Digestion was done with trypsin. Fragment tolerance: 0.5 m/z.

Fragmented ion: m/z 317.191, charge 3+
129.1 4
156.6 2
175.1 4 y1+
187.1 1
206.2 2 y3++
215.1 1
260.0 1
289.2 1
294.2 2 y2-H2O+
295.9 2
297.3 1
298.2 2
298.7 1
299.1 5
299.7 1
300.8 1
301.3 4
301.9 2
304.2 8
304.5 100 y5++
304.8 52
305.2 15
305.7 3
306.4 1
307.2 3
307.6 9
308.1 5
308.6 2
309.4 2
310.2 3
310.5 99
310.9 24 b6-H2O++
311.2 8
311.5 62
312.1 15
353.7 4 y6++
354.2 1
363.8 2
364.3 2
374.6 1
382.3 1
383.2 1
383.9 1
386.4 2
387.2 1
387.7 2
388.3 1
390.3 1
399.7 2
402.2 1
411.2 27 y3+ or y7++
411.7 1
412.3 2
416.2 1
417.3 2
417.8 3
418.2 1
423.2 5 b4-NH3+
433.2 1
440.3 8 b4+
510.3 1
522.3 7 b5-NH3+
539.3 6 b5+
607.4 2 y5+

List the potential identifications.
KDVPVVHR
Estimated probability: 0.98
Alternatives: none in contention

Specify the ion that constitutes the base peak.
The identity of the m/z 304.5 peak is y5++: the last 5 residues (PVVHR), charge 2+.

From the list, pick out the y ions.
y1, y3, y5 and y6.